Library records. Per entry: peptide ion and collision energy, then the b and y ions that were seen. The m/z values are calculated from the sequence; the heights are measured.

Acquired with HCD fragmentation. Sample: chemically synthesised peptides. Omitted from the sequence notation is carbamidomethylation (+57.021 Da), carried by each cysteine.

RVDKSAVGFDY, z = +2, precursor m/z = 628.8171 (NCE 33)
182.081 [25] y(1)
256.177 [3] b(2)
293.669 [2] b(5)++
297.108 [58] y(2)
329.188 [7] b(6)++
371.204 [27] b(3)
378.722 [12] b(7)++
407.233 [4] b(8)++
444.177 [5] y(3)
480.767 [15] b(9)++
499.299 [16] b(4)
501.198 [4] y(4)
538.280 [100] b(10)++
586.331 [10] b(5)
600.266 [3] y(5)
657.368 [46] b(6)
756.436 [60] b(7)
813.458 [39] b(8)
886.430 [2] y(8)
960.526 [22] b(9)
1075.553 [19] b(10)

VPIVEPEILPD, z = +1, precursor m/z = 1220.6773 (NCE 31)
197.128 [21] b(2)
231.098 [15] y(2)
310.213 [52] b(3)
344.182 [10] y(3)
409.281 [34] b(4)
538.324 [100] b(5)
635.376 [4] b(6)
683.361 [26] y(6)
764.419 [34] b(7)
877.503 [46] b(8)
990.587 [23] b(9)

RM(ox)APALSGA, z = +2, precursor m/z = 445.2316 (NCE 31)
147.076 [58] y(2)
234.108 [28] y(3)
236.620 [6] b(4)++
272.139 [4] b(5)++
304.144 [1] b(2)
328.681 [2] b(6)++
347.193 [5] y(4)
372.197 [4] b(7)++
375.181 [13] b(3)
515.282 [9] y(6)
543.271 [100] b(5)
656.355 [60] b(6)
743.387 [26] b(7)
800.408 [5] b(8)

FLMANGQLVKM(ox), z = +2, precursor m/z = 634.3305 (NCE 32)
166.053 [74] y(1)
261.160 [100] b(2)
294.148 [90] y(2)
392.200 [17] b(3)
393.217 [30] y(3)
504.254 [10] y(9)++
506.301 [14] y(4)
691.381 [20] y(6)
805.424 [36] y(7)
876.461 [67] y(8)
1007.501 [80] y(9)
1120.585 [5] y(10)

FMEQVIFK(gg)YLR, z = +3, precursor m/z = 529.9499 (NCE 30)
175.119 [17] y(1)
279.116 [18] b(2)
288.203 [12] y(2)
347.206 [6] y(4)++
408.159 [8] b(3)
420.740 [36] y(5)++
451.266 [47] y(3)
477.282 [10] y(6)++
526.816 [3] y(7)++
536.217 [21] b(4)
590.846 [3] y(8)++
635.286 [27] b(5)
655.367 [7] y(9)++
693.404 [45] y(4)
720.887 [6] y(10)++
748.370 [6] b(6)
840.473 [100] y(5)
953.557 [47] y(6)
1052.625 [22] y(7)
1180.684 [4] y(8)

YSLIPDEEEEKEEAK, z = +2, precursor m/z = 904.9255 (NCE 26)
218.150 [3] y(2)
251.103 [5] b(2)
364.187 [35] b(3)
477.271 [12] b(4)
604.330 [2] y(5)
666.794 [40] y(11)++
723.336 [10] y(12)++
733.373 [1] y(6)
779.878 [4] y(13)++
823.394 [2] y(14)++
862.415 [1] y(7)
991.458 [2] y(8)
1120.500 [3] y(9)
1235.527 [3] y(10)
1332.580 [100] y(11)
1445.664 [3] y(12)
1591.701 [1] b(13)